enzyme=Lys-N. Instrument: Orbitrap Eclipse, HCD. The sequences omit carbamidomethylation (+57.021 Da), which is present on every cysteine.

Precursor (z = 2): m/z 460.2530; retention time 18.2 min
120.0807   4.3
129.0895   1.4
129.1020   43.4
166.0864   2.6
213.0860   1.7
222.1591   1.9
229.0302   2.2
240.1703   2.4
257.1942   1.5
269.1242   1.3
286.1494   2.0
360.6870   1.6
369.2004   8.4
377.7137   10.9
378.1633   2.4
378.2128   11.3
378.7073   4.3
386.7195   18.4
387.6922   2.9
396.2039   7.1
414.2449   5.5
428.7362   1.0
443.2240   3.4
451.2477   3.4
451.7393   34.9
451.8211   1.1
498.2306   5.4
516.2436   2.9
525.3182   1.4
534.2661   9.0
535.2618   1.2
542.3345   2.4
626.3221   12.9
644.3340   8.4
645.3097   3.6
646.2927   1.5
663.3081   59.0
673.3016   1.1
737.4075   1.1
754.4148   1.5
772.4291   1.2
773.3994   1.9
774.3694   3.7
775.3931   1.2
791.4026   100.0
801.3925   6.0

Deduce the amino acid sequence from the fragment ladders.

Precursor neutral mass is 918.491 Da (m/z 460.2530, charge state 2+).

y ions read from the C-terminal end; the starting point is water plus a proton (19.018):
y1 166.0864: +147.0686 = F
y3 378.1633: +212.0769 = a gap that may be D + P (this step gives no order)
y4 534.2661: +156.1028 = R
y5 663.3081: +129.0420 = E
y6 791.4026: +128.0945 = K
Delta (MH+ - last y): 128.10 = K

Series: b; read from: N-terminus; start: a proton (1.007):
b2 257.1942: +256.1869 = a mass that would fit K + K
b4 542.3345: +285.1403 = a gap that may be E + R, or V + W (this step gives no order)
b6 754.4148: +212.0803 = a gap that may be D + P (this step gives no order)
Subtracting water and the last b ion from MH+: 147.07 = F

What the steps support is KKER[gap 212.0803]F; they leave the rest open.

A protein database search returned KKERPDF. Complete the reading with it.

The gap of 212.0803 is PD, calculated 212.080.
The peptide's calculated mass is 918.492 Da.

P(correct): 99%
Fragment matches: y1 at 166.0864 | y3 at 378.1633 | y4 at 534.2661 | y5 at 663.3081 | y6 at 791.4026 | y6(2+) at 396.2039 | b2 at 257.1942 | b4 at 542.3345 | b6 at 754.4148 | b6(2+) at 377.7137 | y5-18 at 645.3097 | y5-17 at 646.2927 | y6-18 at 773.3994 | y6-17 at 774.3694 | y6-17(2+) at 387.6922 | b2-17 at 240.1703 | b4-17 at 525.3182 | b6-17(2+) at 369.2004 | precursor-18(2+) at 451.2477 | precursor-17(2+) at 451.7393 | int PD at 213.0860 | int ER at 286.1494 | int KER at 414.2449 | int ERPD at 498.2306 | F immonium at 120.0807